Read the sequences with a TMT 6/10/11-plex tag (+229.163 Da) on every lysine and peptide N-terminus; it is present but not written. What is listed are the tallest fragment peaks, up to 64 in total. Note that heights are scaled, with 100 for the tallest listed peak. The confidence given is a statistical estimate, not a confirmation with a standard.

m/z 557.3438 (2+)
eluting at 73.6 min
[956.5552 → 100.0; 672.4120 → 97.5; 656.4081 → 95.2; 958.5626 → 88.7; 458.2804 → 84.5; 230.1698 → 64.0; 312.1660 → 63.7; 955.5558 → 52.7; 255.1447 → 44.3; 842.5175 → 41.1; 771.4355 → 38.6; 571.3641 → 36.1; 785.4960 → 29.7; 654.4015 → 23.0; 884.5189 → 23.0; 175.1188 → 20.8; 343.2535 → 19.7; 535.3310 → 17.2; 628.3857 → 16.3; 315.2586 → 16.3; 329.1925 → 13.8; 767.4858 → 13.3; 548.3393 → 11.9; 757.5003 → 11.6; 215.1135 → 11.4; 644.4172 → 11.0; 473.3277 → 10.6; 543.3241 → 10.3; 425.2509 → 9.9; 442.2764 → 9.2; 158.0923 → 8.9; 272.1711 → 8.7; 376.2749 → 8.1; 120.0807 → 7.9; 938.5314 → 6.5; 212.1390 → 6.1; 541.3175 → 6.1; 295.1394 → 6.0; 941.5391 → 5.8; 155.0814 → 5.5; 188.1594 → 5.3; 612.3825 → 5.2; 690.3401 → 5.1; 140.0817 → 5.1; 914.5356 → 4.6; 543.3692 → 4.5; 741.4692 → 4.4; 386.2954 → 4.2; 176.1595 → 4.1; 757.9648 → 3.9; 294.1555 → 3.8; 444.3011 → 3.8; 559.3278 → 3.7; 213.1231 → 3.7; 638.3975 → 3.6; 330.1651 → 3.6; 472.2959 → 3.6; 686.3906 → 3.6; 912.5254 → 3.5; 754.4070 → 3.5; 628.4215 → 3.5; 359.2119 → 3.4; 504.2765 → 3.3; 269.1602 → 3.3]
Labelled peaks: 175.12 [y1 +R]; 272.17 [y2 +P]; 329.19 [y3 +G]; 442.28 [y4 +I]; 543.32 [y5 +T]; 656.41 [y6 +L]; 771.44 [y7 +D]; 343.25 [b1 +L]; 458.28 [b2 +D]; 571.36 [b3 +L]; 672.41 [b4 +T]; 785.50 [b5 +I]; 842.52 [b6 +G]; 158.09 [y1-17]; 255.14 [y2-17]; 312.17 [y3-17]; 425.25 [y4-17]; 638.40 [y6-18]; 754.41 [y7-17]; 654.40 [b4-18]; 767.49 [b5-18]; 315.26 [a1]; 543.37 [a3]; 644.42 [a4]; 757.50 [a5]; 548.34 [precursor-18(2+)]; 155.08 [int. GP]; 330.17 [int. DLT]; 230.17 [whole tag]
Candidates: {"LDLTIGPR": "confident"}
Modified residues: only the fixed ones
Chemical formula: C47[13C]4H89N12[15N]O14
Mass error: -2.3 ppm
Explained intensity: 64%
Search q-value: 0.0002
Source protein: Carmine, isoform A (cm, O76928)
Species: Drosophila melanogaster
Residues the ladder does not order: none

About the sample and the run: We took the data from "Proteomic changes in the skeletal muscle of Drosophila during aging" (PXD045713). Species: Drosophila melanogaster. The sample: run type: fraction series; strain: w1118; material: thorax (skeletal muscle), male; mixed conditions: age 1 week and 8 weeks; fraction: 1. Digestion protease: trypsin. Instrument used: Orbitrap Fusion. Fragmentation used: HCD.